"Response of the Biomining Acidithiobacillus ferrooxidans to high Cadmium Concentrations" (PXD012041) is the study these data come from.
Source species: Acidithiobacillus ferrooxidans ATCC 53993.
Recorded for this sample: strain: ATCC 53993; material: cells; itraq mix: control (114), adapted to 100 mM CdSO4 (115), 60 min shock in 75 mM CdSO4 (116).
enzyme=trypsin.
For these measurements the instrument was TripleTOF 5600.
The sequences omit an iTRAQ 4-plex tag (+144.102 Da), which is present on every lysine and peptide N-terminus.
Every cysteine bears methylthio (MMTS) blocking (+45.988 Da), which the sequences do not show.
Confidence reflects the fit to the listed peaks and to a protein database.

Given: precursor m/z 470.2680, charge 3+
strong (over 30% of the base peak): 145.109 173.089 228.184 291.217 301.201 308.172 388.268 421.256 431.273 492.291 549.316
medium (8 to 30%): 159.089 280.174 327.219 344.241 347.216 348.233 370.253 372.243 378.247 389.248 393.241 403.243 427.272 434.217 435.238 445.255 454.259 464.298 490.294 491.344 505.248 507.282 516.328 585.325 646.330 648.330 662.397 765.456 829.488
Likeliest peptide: YLAGLGSSAKPG
Conf.: 0.99
Modifications: only the fixed ones
Calculated monoisotopic mass: 1407.7965 Da
Explained intensity: 45%
Bonds covered: 7 of 11
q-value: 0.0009
Taxon: Acidithiobacillus ferrooxidans
Precursor neutral mass: 1407.782 Da
Residues whose order the peaks leave open: G6-S8, A9-K10, P11-G12
Matched peaks: [(145.109, "tag ion"), (173.089, "y2"), (280.174, "a1"), (308.172, "b1"), (403.243, "b2-H2O"), (421.256, "b2"), (431.273, "internal SAK"), (464.298, "a3"), (492.291, "b3"), (516.328, "y4"), (549.316, "b4"), (662.397, "b5")]